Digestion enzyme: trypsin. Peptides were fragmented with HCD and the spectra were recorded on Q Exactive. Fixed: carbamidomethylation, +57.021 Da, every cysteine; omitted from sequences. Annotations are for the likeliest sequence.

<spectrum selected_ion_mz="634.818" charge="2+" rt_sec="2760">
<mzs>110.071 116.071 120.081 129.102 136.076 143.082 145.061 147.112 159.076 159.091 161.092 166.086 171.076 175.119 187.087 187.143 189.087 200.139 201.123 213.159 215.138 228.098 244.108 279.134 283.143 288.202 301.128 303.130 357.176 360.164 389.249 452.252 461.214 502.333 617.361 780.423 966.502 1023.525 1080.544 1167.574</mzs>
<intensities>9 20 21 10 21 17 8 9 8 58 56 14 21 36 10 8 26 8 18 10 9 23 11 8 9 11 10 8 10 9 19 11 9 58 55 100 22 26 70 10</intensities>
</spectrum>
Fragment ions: 136.076 is immonium Y | 145.061 is int SG | 159.091 is immonium W | 161.092 is a2 | 171.076 is b2-H2O | 175.119 is y1 | 187.143 is int LT-CO | 189.087 is b2 | 215.138 is int LT | 228.098 is b3-H2O | 244.108 is int GW | 288.202 is y2 | 301.128 is int GGW | 303.130 is b4 | 389.249 is y3 | 502.333 is y4 | 617.361 is y5 | 780.423 is y6 | 966.502 is y7 | 1023.525 is y8 | 1080.544 is y9 | 1167.574 is y10
Sequence: TSGGWYDLTLR (99%)
Mods: none | Monoisotopic mass: 1267.6197 Da | Explained intensity: 76% | Cleavages seen: 10 of 10 | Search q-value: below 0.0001 | Measured neutral mass: 1267.621 Da